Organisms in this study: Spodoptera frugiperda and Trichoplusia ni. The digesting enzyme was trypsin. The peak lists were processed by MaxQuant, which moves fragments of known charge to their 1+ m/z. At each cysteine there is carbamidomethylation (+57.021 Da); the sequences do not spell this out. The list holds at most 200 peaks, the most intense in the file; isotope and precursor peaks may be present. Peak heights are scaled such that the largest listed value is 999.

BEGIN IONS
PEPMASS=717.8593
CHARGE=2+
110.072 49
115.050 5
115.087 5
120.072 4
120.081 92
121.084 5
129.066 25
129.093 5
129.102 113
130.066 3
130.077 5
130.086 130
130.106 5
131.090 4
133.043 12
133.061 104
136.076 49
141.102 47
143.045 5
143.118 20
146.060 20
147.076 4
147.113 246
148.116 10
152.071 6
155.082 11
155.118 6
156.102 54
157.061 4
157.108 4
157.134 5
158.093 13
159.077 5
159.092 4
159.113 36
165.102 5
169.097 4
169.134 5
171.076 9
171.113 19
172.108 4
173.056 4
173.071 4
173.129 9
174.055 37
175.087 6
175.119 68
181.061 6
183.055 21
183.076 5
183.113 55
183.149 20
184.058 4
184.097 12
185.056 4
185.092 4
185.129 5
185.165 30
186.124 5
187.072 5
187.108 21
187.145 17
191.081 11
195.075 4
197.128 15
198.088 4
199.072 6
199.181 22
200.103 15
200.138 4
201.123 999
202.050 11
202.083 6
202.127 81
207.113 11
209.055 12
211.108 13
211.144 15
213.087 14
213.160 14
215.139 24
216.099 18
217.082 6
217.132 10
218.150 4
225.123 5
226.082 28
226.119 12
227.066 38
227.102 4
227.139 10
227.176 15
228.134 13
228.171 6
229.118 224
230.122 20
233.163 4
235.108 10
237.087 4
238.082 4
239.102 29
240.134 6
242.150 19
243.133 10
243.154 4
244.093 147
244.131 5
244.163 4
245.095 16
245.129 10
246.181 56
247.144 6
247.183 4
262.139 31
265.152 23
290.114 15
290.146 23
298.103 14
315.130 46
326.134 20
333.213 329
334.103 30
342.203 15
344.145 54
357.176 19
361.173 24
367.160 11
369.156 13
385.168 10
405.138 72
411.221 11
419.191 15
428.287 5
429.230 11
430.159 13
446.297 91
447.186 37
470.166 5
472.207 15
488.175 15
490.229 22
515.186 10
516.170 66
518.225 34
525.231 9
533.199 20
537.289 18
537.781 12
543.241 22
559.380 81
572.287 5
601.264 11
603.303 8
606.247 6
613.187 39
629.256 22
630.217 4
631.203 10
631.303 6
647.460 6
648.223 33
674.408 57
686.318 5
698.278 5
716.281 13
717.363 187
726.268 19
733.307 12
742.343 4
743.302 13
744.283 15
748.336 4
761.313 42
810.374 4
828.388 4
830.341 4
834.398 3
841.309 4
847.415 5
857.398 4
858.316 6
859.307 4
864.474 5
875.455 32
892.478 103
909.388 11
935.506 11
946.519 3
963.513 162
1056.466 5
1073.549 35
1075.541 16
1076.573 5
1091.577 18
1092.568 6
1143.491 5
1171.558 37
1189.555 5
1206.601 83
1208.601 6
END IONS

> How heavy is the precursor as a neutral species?
Take the m/z, subtract 1.00728, multiply what remains by 2, and you get 1433.704 Da.

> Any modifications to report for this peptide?
Yes. Reportable: dioxidation on W6.

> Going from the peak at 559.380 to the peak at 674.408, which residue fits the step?
gap=115.028; residue=aspartate (D); residue mass=115.027

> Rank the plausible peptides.
DIDQAW[+31.9898]DLISVK [90%]

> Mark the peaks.
147.113 = y1 | 246.181 = y2 | 333.213 = y3 | 446.297 = y4 | 559.380 = y5 | 674.408 = y6 | 892.478 = y7 | 963.513 = y8 | 1091.577 = y9 | 1206.601 = y10 | 229.118 = b2 | 344.145 = b3 | 472.207 = b4 | 543.241 = b5 | 761.313 = b6 | 129.102 = y1-18 | 130.086 = y1-17 | 228.171 = y2-18 | 428.287 = y4-18 | 875.455 = y7-17 | 537.289 = y9-18^2 | 537.781 = y9-17^2 | 211.108 = b2-18 | 326.134 = b3-18 | 525.231 = b5-18 | 743.302 = b6-18 | 744.283 = b6-17 | 859.307 = b7-17 | 201.123 = a2 | 159.113 = internal-SV-28 | 169.097 = internal-SV-18 | 172.108 = internal-QA-28 | 187.108 = internal-SV | 199.181 = internal-LI-28 | 200.103 = internal-QA | 216.099 = internal-DQ-28 | 227.176 = internal-LI | 244.093 = internal-DQ | 290.114 = internal-AW[+31.9898] | 315.130 = internal-DQA | 334.103 = internal-W[+31.9898]D | 342.203 = internal-DLI | 357.176 = internal-IDQ | 405.138 = internal-AW[+31.9898]D | 447.186 = internal-W[+31.9898]DL | 518.225 = internal-AW[+31.9898]DL | 533.199 = internal-DQAW[+31.9898] | 159.092 = imm(W) | 131.090 = y1-17 M+1 | 148.116 = y1 M+1 | 202.127 = a2 M+1 | 230.122 = b2 M+1 | 245.095 = internal-DQ M+1 | 247.183 = y2 M+1

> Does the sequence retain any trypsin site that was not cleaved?
Count: 0.